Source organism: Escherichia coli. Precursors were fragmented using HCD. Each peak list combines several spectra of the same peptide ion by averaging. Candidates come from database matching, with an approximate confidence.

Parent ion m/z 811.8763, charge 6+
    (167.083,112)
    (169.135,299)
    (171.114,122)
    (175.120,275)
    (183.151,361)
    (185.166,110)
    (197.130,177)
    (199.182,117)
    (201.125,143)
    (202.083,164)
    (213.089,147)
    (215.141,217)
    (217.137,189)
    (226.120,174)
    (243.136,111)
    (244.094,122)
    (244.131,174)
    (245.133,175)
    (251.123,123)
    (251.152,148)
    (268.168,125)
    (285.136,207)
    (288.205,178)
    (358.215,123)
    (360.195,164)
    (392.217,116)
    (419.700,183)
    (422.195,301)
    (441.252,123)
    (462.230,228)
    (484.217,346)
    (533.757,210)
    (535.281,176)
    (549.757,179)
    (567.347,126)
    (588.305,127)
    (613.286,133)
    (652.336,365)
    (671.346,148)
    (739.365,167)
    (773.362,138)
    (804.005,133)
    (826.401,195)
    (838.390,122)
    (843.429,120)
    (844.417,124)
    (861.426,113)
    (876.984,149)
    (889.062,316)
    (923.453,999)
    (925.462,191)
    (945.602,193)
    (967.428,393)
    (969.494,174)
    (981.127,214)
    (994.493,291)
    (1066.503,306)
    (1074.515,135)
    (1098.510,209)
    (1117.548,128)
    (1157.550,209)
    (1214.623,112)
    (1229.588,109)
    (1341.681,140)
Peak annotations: y4 = 392.217; y6 = 652.336; y7 = 739.365; y8 = 826.401; y9 = 923.453; y9++ = 462.230; y10 = 994.493; y11 = 1157.550; b2 = 285.136; b3 = 422.195; b4 = 535.281; b7 = 838.390; b7++ = 419.700; b8 = 967.428; b8++ = 484.217; b9 = 1066.503; b9++ = 533.757; int(PLF) = 358.215; int(PLFTE) = 588.305
Peptide: FHHISTDEVYGDLPHPDEVN[Deamidated]SN[Deamidated]ETLPLFTETTAYAPSSPYSASK, 90%
Modifications: deamidation on N20 and deamidation on N22; Order not fixed by the main ion series: F1-H2, S5-D7, Y10-A33, P39-Y40, S41-K44